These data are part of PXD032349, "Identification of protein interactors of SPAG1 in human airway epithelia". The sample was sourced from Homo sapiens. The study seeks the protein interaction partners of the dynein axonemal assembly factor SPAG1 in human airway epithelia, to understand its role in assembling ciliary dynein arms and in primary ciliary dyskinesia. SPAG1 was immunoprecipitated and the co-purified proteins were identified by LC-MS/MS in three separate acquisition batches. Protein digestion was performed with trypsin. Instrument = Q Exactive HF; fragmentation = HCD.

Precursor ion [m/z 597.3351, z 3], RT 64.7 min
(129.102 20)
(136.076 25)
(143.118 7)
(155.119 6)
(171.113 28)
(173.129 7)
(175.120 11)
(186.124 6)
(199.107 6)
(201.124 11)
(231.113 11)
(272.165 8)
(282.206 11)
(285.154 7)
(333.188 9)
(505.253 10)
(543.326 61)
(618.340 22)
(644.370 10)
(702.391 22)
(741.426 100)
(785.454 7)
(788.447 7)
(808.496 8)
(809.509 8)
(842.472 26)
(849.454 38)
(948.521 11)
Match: KVM(+15.99)VLDFVTPTPLGTR
Confidence: 0.99
Elemental formula: C81H136N20O23S | Monoisotopic mass: 1788.9808 Da | Precursor mass error: +1.5 ppm | Intensity explained: 72% | Backbone bonds with an ion: 8 of 15 | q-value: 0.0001 | Source protein: Thioredoxin reductase 1, cytoplasmic (TXNRD1, Q16881) | Residues: 187-202 | Protein's organism: Homo sapiens | Precursor neutral mass: 1788.983 Da | Order not fixed by the main ion series: K1-D6, P12-L13, G14-T15
Identified fragments: 741.426 is y7, 543.326 is y5, 849.454 is b7, 171.113 is int. LG, 842.472 is y8, 702.391 is b6, 175.120 is y1, 948.521 is b8, 201.124 is int. VT, 644.370 is y6, 333.188 is y3, 272.165 is y5++, 173.129 is int. VT-CO, 785.454 is b7-CH4SO, 143.118 is int. LG-CO, 199.107 is int. TP